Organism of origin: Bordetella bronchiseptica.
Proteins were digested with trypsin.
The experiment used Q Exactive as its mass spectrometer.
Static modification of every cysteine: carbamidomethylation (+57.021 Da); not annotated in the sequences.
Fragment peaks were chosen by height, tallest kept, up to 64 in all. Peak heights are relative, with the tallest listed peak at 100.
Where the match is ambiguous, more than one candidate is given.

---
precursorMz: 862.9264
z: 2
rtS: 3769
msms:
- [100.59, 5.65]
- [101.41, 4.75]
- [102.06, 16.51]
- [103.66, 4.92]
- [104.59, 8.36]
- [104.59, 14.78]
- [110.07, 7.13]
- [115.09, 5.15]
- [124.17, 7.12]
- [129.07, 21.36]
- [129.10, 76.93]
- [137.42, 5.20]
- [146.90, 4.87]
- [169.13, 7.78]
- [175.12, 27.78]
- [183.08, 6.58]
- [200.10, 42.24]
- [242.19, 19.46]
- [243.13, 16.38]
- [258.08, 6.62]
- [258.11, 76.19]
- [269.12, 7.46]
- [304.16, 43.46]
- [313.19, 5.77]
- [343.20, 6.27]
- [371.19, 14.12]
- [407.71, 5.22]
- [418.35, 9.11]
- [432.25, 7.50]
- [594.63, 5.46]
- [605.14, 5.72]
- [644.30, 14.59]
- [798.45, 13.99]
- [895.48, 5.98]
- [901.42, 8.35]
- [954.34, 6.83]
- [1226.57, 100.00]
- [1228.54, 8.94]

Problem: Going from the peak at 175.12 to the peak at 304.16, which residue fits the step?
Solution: Gap: 129.04 | Match: glutamate (E) | Residue mass: 129.04

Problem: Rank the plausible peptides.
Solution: AGELKPVEQEPQDER
Certainty: secure, 99%
Other possibilities: none in contention

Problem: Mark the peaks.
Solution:
102.06  imm(E)
129.07  b2
175.12  y1
242.19  internal-LK
243.13  internal-EL
258.11  b3
304.16  y2
343.20  a4
371.19  b4
644.30  y5
1226.57  y10

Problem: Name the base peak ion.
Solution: Ion y10 is the peak at m/z 1226.57: the last 10 residues (PVEQEPQDER), charge 1+.

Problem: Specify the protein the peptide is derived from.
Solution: 2-keto-3-deoxygluconate permease (kdgT, A0A0H3LP68), residues 317 to 331.

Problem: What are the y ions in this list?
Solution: y1, y2, y5 and y10.